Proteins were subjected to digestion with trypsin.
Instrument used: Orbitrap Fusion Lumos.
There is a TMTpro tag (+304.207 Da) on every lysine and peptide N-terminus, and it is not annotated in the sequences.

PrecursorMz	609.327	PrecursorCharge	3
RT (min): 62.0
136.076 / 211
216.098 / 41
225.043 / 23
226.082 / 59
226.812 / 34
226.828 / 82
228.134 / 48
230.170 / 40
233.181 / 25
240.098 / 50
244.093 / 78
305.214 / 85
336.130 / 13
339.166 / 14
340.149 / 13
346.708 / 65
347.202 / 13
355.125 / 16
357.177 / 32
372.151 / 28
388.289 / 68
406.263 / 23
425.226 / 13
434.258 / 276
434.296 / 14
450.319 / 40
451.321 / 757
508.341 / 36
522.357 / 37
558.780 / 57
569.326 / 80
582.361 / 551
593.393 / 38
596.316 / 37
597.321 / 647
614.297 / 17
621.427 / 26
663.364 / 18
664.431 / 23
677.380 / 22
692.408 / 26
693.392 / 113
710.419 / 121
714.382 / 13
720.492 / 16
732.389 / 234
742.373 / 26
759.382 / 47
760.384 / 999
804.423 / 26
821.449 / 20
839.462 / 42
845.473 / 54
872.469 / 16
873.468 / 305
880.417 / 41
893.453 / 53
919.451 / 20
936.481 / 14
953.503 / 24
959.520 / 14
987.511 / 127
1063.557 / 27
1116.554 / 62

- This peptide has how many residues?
  The peptide is 9 residues long.

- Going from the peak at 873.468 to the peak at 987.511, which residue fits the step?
  The gap amounts to 114.043; the matching residue is asparagine (N) at residue mass 114.043.

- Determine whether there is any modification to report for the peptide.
  The answer is no.

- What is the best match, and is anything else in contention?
  EYYLNEQMK
How sure: firm, 99%

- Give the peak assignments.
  [(136.076, "Y immonium"), (216.098, "internal-NE-CO"), (226.082, "internal-NE-H2O"), (228.134, "internal-LN"), (244.093, "internal-NE"), (305.214, "tag ion"), (339.166, "internal-LNE-H2O"), (347.202, "y_3-NH3²⁺"), (357.177, "internal-LNE"), (372.151, "internal-NEQ"), (406.263, "a_1"), (434.258, "b_1"), (434.296, "y_1-NH3"), (451.321, "y_1"), (569.326, "a_2"), (582.361, "y_2"), (597.321, "b_2"), (692.408, "y_3-H2O"), (693.392, "y_3-NH3"), (710.419, "y_3"), (732.389, "a_3"), (742.373, "b_3-H2O"), (760.384, "b_3"), (821.449, "y_4-H2O"), (839.462, "y_4"), (845.473, "a_4"), (873.468, "b_4"), (936.481, "y_5-NH3"), (953.503, "y_5"), (959.520, "a_5"), (987.511, "b_5"), (1116.554, "b_6")]
Apparently also in the isolation window: DVSATDLGVAAAK (3+), giving y_2 522.357, y_3 593.393, y_4 664.431, b_4 677.380, b_6 893.453, b_8 1063.557